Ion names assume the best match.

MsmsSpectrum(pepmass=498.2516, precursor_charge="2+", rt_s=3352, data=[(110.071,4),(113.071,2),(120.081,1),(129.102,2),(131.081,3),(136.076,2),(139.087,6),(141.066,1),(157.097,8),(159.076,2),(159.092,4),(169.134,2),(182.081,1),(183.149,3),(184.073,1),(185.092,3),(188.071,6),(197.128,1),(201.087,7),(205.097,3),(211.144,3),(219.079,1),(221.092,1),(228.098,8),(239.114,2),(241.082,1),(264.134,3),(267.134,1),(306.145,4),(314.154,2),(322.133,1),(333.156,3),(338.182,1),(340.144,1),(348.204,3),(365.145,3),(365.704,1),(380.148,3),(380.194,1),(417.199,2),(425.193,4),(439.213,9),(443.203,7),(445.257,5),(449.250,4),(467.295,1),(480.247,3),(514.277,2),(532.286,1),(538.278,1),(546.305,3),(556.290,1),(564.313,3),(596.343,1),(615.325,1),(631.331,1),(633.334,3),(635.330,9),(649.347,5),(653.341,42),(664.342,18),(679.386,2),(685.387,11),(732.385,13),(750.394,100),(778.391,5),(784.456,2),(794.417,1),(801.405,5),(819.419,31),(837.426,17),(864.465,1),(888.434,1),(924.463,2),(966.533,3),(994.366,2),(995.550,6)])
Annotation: y1 +W 205.097 | y2 +T 306.145 | y3 +H 443.203 | y4 +L 556.290 | y5 +P 653.341 | y6 +P 750.394 | y7 +S 837.426 | y8 +S 924.463 | b2 +AS 159.076 | y3-H2O 425.193 | y4-H2O 538.278 | y5-H2O 635.330 | y6-H2O 732.385 | y7-H2O 819.419 | b2-H2O 141.066 | b3-H2O 228.098 | a2 131.081 | SP-CO internal 157.097 | PL-CO internal 183.149 | SP internal 185.092 | PL internal 211.144 | HT internal 239.114 | PLH internal 348.204 | PPLH internal 445.257 | PLHT internal 449.250 | PPLHT internal 546.305 | immonium H 110.071 | immonium W 159.092
Interpretation: ASSPPLHTW
Match confidence: confident
Could also be: none in contention
Modified residues: none
Theoretical neutral mass: 994.4872 Da
Precursor mass error: +1.4 ppm
Matched intensity: 67%
Bonds covered: 8 of 8
Protein match: High affinity immunoglobulin epsilon receptor subunit beta (MS4A2, Q01362)
Position in protein: 42-50
Protein's organism: Homo sapiens
Residues the ladder does not order: none
Probable co-eluting peptide: HAMVPLEEA, charge 2, m/z 498.75; its peaks: b3 340.144 | b4 439.213 | b6 649.347 | b7 778.391

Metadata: Sample organism: Homo sapiens. The sample: material: primary tumor tissue (colon); clinical group: colorectal adenocarcinoma; extract: HLA class I peptides (W6/32 immunoprecipitation). The peptides were measured without protease digestion. Instrument | Orbitrap Ascend.